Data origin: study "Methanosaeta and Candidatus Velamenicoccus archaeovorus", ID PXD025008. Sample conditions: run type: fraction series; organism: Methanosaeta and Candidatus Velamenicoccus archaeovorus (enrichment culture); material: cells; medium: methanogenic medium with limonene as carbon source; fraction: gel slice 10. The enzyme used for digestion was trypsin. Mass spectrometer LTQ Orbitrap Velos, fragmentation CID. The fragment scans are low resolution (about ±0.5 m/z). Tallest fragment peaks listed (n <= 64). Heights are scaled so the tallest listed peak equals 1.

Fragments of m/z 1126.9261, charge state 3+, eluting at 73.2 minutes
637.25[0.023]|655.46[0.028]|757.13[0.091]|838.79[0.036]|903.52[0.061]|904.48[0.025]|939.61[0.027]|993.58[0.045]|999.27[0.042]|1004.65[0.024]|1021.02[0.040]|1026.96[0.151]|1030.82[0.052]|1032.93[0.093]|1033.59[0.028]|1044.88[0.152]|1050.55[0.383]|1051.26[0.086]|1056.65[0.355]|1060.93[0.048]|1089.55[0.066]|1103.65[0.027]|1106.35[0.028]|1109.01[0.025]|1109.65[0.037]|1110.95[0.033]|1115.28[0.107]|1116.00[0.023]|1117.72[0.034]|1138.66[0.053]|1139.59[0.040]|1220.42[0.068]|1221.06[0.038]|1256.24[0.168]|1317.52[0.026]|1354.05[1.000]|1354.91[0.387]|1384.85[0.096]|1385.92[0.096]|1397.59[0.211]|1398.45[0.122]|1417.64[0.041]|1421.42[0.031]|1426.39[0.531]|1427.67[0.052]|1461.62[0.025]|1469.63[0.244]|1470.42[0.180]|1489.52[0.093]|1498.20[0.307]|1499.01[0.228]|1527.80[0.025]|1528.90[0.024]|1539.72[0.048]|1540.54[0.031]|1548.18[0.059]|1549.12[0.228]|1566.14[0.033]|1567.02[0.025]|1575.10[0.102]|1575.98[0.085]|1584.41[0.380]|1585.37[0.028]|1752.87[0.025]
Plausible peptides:
- IVATGSGSPVAYGVLEAMYKPGISVEDGTVLAAR: 0.99
Matched intensity: 39%
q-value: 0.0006
Measured neutral mass: 3377.756 Da
Stretches of unproven order: I1-V2, S6-G7, P9-A11, G13-E16, A17-Y19, P21-I23, S24-R34
Peak identities:
1354.05: y26^2+
1056.65: y32^3+
1498.20: y30^2+
1469.63: y29^2+
1397.59: y27^2+
1575.10: y32-H2O^2+
1385.92: y14 M+1
1384.85: y14
1032.93: y31^3+
757.13: y15^2+
1220.42: y23^2+
1138.66: y22^2+
1117.72: y11
655.46: b8-H2O
939.61: y18^2+
1103.65: b12